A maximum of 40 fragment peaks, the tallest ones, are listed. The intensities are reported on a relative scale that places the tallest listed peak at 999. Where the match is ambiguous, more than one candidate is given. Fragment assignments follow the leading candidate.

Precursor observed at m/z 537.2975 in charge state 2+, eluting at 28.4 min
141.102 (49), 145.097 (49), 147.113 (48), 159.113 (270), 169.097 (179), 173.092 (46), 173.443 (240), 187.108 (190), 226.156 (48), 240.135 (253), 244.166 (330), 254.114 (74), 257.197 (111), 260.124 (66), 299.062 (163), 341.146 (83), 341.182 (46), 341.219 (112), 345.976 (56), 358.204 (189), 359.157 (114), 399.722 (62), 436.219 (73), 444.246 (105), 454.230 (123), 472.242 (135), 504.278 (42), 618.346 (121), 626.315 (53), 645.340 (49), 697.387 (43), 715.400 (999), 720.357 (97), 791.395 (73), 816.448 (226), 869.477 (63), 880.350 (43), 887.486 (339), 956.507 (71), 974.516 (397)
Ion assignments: internal-AT-CO 145.097, y1 147.113, a2 159.113, b2-H2O 169.097, internal-AT 173.092, b2 187.108, y2-H2O 226.156, b3-H2O 240.135, y2 244.166, internal-SAT 260.124, b4-H2O 341.182, y7^2+ 358.204, internal-PSSS 359.157, y8-H2O^2+ 399.722, y9^2+ 444.246, internal-PSSSL 472.242, y6 618.346, y7-H2O 697.387, y7 715.400, y8 816.448, y9-H2O 869.477, y9 887.486, y10-H2O 956.507, y10 974.516
First choice: VSATPSSSLPK
Chance of being right: 99%
Modified residues: none
Elemental formula: C46H80N12O17
Error: +3.7 ppm
Intensity explained: 75%
From protein: Nucleoprotein TPR (TPR, P12270)
Position in protein: 1819-1829
Taxon: Homo sapiens
Observed mass: 1072.580 Da

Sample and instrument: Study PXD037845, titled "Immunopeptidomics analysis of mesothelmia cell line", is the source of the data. The sample material stems from Homo sapiens. No protease was added before measurement. The instrument was Orbitrap Fusion.